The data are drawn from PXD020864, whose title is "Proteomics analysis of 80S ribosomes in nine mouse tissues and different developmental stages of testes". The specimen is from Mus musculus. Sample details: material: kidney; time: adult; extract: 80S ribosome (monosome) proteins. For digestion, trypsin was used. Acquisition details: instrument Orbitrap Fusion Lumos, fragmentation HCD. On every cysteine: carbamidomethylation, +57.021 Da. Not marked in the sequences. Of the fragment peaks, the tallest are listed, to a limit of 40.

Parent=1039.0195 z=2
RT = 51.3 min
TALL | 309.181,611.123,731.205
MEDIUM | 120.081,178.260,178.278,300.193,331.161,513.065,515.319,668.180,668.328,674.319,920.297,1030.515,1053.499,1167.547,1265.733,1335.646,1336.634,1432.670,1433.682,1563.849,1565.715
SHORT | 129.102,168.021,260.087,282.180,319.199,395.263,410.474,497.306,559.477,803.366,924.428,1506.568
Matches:
* VLSLVDDPANHIENQEQR (prob. 0.90)
Elemental formula: C87H141N27O32 | Precursor mass error: +0.4 ppm | Cleavages seen: 7 of 17 | Observed mass: 2076.024 Da
Matched peaks: b3-H2O 282.180, b3 300.193, b4-H2O 395.263, y11++ 668.328, y5 674.319, y6 803.366, y16-NH3++ 924.428, parent-NH3++ 1030.515, y8 1053.499, y9 1167.547, y11 1335.646, y12-H2O 1432.670, y13 1565.715